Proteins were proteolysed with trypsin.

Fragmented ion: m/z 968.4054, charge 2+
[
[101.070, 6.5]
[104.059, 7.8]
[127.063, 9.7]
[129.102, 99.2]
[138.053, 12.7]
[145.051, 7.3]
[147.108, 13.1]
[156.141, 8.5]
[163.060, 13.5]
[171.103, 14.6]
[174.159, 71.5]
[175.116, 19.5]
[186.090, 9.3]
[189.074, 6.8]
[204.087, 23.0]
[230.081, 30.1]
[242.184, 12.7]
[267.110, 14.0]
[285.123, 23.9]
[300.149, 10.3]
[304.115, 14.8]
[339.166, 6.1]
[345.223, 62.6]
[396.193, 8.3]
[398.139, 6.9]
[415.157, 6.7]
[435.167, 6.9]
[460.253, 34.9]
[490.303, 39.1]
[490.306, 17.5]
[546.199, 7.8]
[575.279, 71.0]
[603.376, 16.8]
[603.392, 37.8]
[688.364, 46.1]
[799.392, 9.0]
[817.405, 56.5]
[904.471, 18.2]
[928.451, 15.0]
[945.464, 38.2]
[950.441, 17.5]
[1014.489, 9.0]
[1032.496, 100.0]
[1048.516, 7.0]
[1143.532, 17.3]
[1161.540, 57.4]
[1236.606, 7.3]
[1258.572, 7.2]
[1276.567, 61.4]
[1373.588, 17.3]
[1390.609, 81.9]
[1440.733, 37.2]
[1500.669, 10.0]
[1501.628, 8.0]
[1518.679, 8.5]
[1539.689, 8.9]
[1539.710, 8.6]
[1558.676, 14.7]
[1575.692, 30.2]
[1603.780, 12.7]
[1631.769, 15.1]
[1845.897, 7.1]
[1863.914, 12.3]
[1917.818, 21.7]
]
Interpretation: GDGMGQNDESQEIDDGLR [firm, 99%]
PTMs: none
Calculated monoisotopic mass: 1934.7912 Da
Precursor error: +2.6 ppm
Matched intensity: 51%
Measured neutral mass: 1934.796 Da
Order taken from the database: G1-G3, G16-R18
Matched peaks: y9 1032.496 | y12 1390.609 | y5 575.279 | y3 345.223 | y11 1276.567 | y10 1161.540 | y7 817.405 | y6 688.364 | y8 945.464 | y4 460.253 | y14 1575.692 | b3 230.081 | y12-NH3 1373.588 | y10-H2O 1143.532 | y14-NH3 1558.676 | y13-H2O 1500.669 | y7-H2O 799.392 | y9-H2O 1014.489 | y13 1518.679 | b6 546.199 | internal GQND 415.157 | immonium Q 101.070